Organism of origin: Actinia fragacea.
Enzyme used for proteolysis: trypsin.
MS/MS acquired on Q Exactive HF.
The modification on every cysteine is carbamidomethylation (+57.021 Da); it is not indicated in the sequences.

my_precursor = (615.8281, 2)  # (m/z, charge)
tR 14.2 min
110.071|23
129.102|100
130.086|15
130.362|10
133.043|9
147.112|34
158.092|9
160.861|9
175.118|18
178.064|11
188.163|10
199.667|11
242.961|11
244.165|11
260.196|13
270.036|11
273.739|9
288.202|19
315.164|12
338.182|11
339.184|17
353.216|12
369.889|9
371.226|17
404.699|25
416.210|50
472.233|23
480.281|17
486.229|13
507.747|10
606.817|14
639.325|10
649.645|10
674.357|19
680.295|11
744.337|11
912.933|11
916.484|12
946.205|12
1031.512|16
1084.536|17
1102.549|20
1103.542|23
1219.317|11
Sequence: KADLEGHGYLK
Probability: 0.99
Other contenders: none in contention
Modified residues: none; Elemental formula: C55H87N15O17; Monoisotopic mass: 1229.6404 Da; Intensity explained: 48%; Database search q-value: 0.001; Observed mass: 1229.642 Da; Stretches of unproven order: L4-E5, G6-H7
Peak assignments: 129.10 -> y1-H2O, 147.11 -> y1, 404.70 -> b8²⁺, 110.07 -> Imm-H, 1102.55 -> y10, 674.36 -> y6, 1084.54 -> b10, 480.28 -> y4, 1031.51 -> y9, 130.09 -> y1-NH3, 606.82 -> p-H2O²⁺, 486.23 -> b9²⁺, 260.20 -> y2, 916.48 -> y8, 315.16 -> b3, 507.75 -> y9-NH3²⁺